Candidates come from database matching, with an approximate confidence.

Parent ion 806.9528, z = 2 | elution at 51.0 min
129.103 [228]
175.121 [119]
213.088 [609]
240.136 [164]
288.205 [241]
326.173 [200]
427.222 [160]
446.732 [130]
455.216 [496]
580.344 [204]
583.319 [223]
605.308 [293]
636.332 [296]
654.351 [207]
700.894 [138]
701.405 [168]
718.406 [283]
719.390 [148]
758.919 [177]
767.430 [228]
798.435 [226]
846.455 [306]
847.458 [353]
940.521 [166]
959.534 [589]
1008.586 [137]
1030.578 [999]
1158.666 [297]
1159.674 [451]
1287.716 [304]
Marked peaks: y1 at 175.12, b2 at 213.09, y2 at 288.21, b3 at 326.17, a4 at 427.22, b4 at 455.22, b5 at 583.32, y5 at 605.31, b6-H2O at 636.33, b6 at 654.35, y12++ at 700.89, y6 at 718.41, b7 at 767.43, precursor-NH3++ at 798.44, y7 at 846.46, y8 at 959.53, b9 at 1008.59, y9 at 1030.58, y10 at 1158.67, y11 at 1287.72
Candidate peptides:
- PDLEKAIQLGMELR (high)
Formula: C70H121N19O22S; Calculated mass: 1611.8654 Da; Matched intensity: 74%; Backbone bonds with an ion: 10 of 13; Order not fixed by the main ion series: P1-D2, G10-E12

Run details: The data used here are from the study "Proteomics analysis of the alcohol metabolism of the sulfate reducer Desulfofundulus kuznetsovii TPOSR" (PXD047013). Sample from Desulfofundulus sp. TPOSR. The sample: strain: TPOSR (DSM 110707); genome: GCF_011393055.1; material: cells; time: mid-exponential phase. Digestion enzyme: trypsin. Instrument and fragmentation method: Orbitrap Exploris 480, HCD.